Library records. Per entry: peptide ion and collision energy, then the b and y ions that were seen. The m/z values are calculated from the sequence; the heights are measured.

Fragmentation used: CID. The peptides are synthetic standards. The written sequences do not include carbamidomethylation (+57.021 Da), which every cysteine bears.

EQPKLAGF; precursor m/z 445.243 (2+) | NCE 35
166.086 17 y1
223.108 17 y2
258.108 7 b2
268.166 1 y5^2+
294.145 4 y3
316.692 27 y6^2+
362.703 100 b7^2+
407.229 3 y4
535.324 2 y5
632.377 47 y6
724.399 8 b7
760.435 1 y7

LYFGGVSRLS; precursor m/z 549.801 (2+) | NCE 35
219.134 5 y2
277.155 32 b2
375.235 10 y3
411.727 26 y8^2+
424.223 13 b3
440.737 31 b8^2+
462.267 27 y4
481.245 8 b4
493.259 28 y9^2+
497.279 80 b9^2+
538.266 15 b5
561.336 37 y5
618.357 17 y6
637.334 15 b6
675.378 42 y7
724.366 6 b7
822.447 100 y8
880.468 21 b8
985.510 2 y9
993.552 5 b9

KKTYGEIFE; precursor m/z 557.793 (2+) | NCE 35
257.197 5 b2
261.158 13 b4^2+
295.129 65 y2
354.190 2 b6^2+
358.245 9 b3
408.213 6 y3
410.732 8 b7^2+
484.266 92 b8^2+
493.745 15 y8^2+
521.308 13 b4
537.255 2 y4
578.330 4 b5
594.277 4 y5
707.372 26 b6
757.340 7 y6
820.456 100 b7
858.388 8 y7
967.525 48 b8
986.483 24 y8

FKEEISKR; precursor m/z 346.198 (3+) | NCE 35
175.119 9 y1
195.627 8 y3^2+
252.169 37 y4^2+
267.632 6 b4^2+
276.171 13 b2
303.214 10 y2
316.690 12 y5^2+
324.174 6 b5^2+
381.211 77 y6^2+
390.246 44 y3
405.213 6 b3
445.259 100 y7^2+
503.330 6 y4
534.256 15 b4
632.373 3 y5
647.340 2 b5
761.415 2 y6

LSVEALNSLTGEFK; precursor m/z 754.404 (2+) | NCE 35
294.181 22 y2
300.192 3 b3
423.224 6 y3
429.234 8 b4
480.245 39 y4
500.271 12 b5
581.293 51 y5
604.812 2 y11^2+
613.356 17 b6
654.346 30 y12^2+
694.377 23 y6
697.862 3 y13^2+
727.398 14 b7
781.409 52 y7
814.430 6 b8
895.452 100 y8
927.515 10 b9
1008.536 64 y9
1028.562 13 b10
1079.573 56 y10
1085.584 5 b11
1208.616 35 y11
1214.626 24 b12
1307.684 7 y12
1361.695 11 b13
1394.716 2 y13

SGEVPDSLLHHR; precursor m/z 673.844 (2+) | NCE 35
274.103 17 b3
312.178 9 y2
373.172 10 b4
381.722 6 y6^2+
439.236 2 y7^2+
449.237 15 y3
487.762 62 y8^2+
537.296 19 y9^2+
562.321 10 y4
585.251 3 b6
601.817 4 y10^2+
630.328 2 y11^2+
762.437 22 y6
785.368 3 b8
877.464 5 y7
898.452 5 b9
974.517 100 y8
1035.510 10 b10
1073.585 2 y9
1172.569 7 b11

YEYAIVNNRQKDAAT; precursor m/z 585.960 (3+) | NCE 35
293.113 9 b2
456.177 3 b3
505.262 2 y5
509.257 3 y9^2+
527.214 2 b4
558.791 6 y10^2+
615.333 9 y11^2+
640.298 1 b5
650.852 8 y12^2+
732.384 100 y13^2+
796.905 5 y14^2+
818.908 8 b14^2+

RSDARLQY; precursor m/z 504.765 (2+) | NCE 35
182.081 13 y1
244.140 3 b2
290.166 3 y4^2+
293.656 11 b5^2+
310.140 3 y2
350.198 5 b6^2+
359.167 58 b3
383.198 3 y6^2+
414.228 48 b7^2+
423.224 100 y3
426.714 1 y7^2+
430.204 3 b4
579.325 1 y4
586.306 1 b5
650.362 65 y5
699.390 3 b6
765.389 4 y6
827.448 6 b7
852.421 6 y7

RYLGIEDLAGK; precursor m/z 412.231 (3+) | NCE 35
147.113 3 y1
194.631 1 y4^2+
204.134 18 y2
217.132 3 b3^2+
245.642 5 b4^2+
252.145 4 y5^2+
275.171 28 y3
302.184 38 b5^2+
316.666 31 y6^2+
320.172 3 b2
366.706 35 b6^2+
373.208 17 y7^2+
388.255 13 y4
401.719 10 y8^2+
424.219 10 b7^2+
433.256 8 b3
458.261 1 y9^2+
480.761 31 b8^2+
490.277 100 b4
503.282 61 y5
516.280 27 b9^2+
539.793 3 y10^2+
544.790 4 b10^2+
603.361 43 b5
632.325 82 y6
732.404 3 b6
745.409 2 y7
847.431 7 b7

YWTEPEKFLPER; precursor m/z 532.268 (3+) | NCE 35
350.150 13 b2
401.214 16 y3
467.719 1 b7^2+
508.282 10 y8^2+
514.298 3 y4
572.803 2 y9^2+
597.795 4 b9^2+
623.327 100 y10^2+
661.367 2 y5
716.367 16 y11^2+
1081.499 1 b8

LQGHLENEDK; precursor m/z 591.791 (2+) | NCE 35
242.150 13 b2
262.140 14 y2
299.171 3 b3
391.182 2 y3
436.230 11 b4
442.709 9 y7^2+
471.220 35 y8^2+
505.225 16 y4
518.738 3 b9^2+
535.249 19 y9^2+
549.314 14 b5
634.268 19 y5
678.357 15 b6
747.352 31 y6
792.400 4 b7
884.411 14 y7
921.442 32 b8
941.432 100 y8
1036.469 20 b9

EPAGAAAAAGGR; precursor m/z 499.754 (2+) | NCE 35
175.119 5 y1
232.140 5 y2
289.162 35 y3
322.677 1 y8^2+
351.188 2 y9^2+
360.199 42 y4
386.707 18 y10^2+
426.198 5 b5
431.236 57 y5
435.233 2 y11^2+
568.273 2 b7
573.310 100 y7
639.310 2 b8
644.347 10 y8
701.369 8 y9
710.347 2 b9
772.406 4 y10
824.390 1 b11

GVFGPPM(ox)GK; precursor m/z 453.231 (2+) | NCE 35
157.097 4 b2
273.141 2 y5^2+
304.166 10 b3
361.187 21 b4
375.186 100 y7^2+
545.275 32 y5
602.297 26 y6
702.328 2 b7
749.365 20 y7